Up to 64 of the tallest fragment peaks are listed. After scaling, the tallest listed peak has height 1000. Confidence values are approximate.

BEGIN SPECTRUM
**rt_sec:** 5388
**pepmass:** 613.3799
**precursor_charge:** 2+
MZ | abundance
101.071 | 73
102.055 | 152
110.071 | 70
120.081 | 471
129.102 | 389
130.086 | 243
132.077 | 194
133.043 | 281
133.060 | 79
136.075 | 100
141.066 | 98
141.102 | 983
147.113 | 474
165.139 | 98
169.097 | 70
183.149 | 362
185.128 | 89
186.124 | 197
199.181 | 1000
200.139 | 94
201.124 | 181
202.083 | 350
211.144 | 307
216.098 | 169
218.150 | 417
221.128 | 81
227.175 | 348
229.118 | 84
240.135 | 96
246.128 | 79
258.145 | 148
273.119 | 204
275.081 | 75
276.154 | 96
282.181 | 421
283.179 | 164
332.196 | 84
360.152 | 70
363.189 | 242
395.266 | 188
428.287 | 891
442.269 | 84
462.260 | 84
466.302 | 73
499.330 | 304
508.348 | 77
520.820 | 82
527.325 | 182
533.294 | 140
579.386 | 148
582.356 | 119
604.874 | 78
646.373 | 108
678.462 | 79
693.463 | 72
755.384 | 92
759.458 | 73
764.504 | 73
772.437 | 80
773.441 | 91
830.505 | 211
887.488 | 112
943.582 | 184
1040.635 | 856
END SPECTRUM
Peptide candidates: {"[+57.0215]-KPIALIAVSEK": "85%", "K[+57.0215]PIALIAVSEK": "5%"}
Too few site-determining ions to place the modification firmly.
Mods: carbamidomethylation on the N-terminus | Formula: C56H100N14O16 | Theoretical neutral mass: 1224.7442 Da | Precursor mass error: +0.9 ppm | Explained intensity: 36% | Bond coverage: 10 of 10 | Source protein: N-fatty-acyl-amino acid synthase/hydrolase PM20D1 (PM20D1, Q6GTS8) | Protein positions: 232-242 | Protein's organism: Homo sapiens
Marked peaks under the best match: {"147.113": "y1", "276.154": "y2", "363.189": "y3", "462.260": "y4", "533.294": "y5", "646.373": "y6", "759.458": "y7", "830.505": "y8", "943.582": "y9", "1040.635": "y10", "520.820": "y10++", "186.124": "b1", "283.179": "b2", "693.463": "b6", "764.504": "b7", "129.102": "y1-H2O", "130.086": "y1-NH3", "258.145": "y2-H2O", "282.181": "b5-NH3++", "604.874": "precursor-NH3++", "395.266": "PIAL internal", "508.348": "PIALI internal", "579.386": "PIALIA internal", "102.055": "imm(E)"}

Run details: The material is from Homo sapiens. Conditions of this sample: material: skin stratum corneum (tape strip); clinical group: normal skin. Enzymatic digestion was performed using trypsin. Mass spectrometer Q Exactive, fragmentation HCD.